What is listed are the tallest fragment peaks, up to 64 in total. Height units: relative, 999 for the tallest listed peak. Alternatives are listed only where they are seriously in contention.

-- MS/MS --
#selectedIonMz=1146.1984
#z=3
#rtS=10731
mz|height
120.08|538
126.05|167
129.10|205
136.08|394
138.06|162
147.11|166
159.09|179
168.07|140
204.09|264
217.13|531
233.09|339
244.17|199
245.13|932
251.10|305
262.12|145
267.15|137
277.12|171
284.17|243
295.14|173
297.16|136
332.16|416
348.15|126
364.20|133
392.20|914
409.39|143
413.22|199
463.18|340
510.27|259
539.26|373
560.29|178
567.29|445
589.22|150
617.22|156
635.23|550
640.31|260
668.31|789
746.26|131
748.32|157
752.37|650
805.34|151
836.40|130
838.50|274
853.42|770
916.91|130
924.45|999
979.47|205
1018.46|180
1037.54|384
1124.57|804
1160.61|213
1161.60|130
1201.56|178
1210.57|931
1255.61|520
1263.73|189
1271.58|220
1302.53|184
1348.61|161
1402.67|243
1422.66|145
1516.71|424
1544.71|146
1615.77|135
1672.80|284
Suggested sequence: YSVPFFFEPSYDGDIGVNFMSLATGQGPEHK
ID confidence: near certain
Formula: C159H222N36O48S
Error: -0.7 ppm
Explained intensity: 77%
Bonds covered: 20 of 30
Observed mass: 3435.573 Da
Stretches of unproven order: Y1-S2, V3-F6, F7-E8, P9-S10, Y11-D12, G13-I15, G25-Q26
Interpreted peaks: 924.45 y9, 245.13 internal PF, 1210.57 y23++, 392.20 internal PFF, 1124.57 y11, 668.31 internal PFFFE, 853.42 y8, 752.37 y7, 635.23 internal PSYDGD, 120.08 F immonium, 217.13 internal PF-CO, 1255.61 y12, 567.29 y5, 1516.71 y14, 332.16 b3-H2O, 136.08 Y immonium, 1037.54 y10, 539.26 internal PFFF, 463.18 internal PSYD, 233.09 b2-H2O, 251.10 b2, 1672.80 y16, 510.27 y4, 284.17 y2, 1402.67 y13, 979.47 y19++, 129.10 y1-H2O, 413.22 y3, 1201.56 b10, 295.14 internal FF, 277.12 internal FE, 147.11 y1, 1348.61 y25++, 262.12 internal NF, 267.15 y2-NH3, 1615.77 y15, 348.15 internal PSY

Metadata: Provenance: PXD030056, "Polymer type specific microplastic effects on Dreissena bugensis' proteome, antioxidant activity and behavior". This one is from Dreissena rostriformis bugensis. Experimental condition: material: digestive gland. The protease here was trypsin. Mass spectrometer: Q Exactive HF-X.